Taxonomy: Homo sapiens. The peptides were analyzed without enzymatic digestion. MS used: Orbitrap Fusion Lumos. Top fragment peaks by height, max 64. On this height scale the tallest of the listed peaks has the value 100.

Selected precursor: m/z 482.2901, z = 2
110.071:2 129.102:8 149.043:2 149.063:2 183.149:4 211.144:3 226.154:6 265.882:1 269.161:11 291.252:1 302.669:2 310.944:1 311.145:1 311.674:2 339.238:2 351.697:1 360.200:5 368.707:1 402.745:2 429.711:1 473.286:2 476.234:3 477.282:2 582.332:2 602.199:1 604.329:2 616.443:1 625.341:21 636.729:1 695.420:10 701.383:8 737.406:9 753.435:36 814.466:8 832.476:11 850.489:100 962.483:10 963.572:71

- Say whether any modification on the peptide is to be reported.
  No, nothing to report.

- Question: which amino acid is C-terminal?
  Leucine or isoleucine, i.e. L/I.

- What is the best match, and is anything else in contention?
  LPKGGNKHL
Certainty: 99%
Could also be: none close

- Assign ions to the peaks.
  y8 at 850.489; precursor at 963.572; y7 at 753.435; y6 at 625.341; y2 at 269.161; b8 at 832.476; b7 at 695.420; b8-H2O at 814.466; int PK at 226.154; a2 at 183.149; b2 at 211.144; int PKGGNK at 582.332; precursor-H2O^2 at 473.286; b3 at 339.238; Imm-H at 110.071; y7-NH3^2 at 368.707

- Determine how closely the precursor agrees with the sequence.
  That is an error of -0.5 ppm, since the calculated m/z is 482.2904.

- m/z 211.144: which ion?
  mz=211.144; ion=b2; description=the first 2 residues (LP), charge 1+

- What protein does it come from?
  Rotatin (RTTN, Q86VV8), residues 2063 to 2071.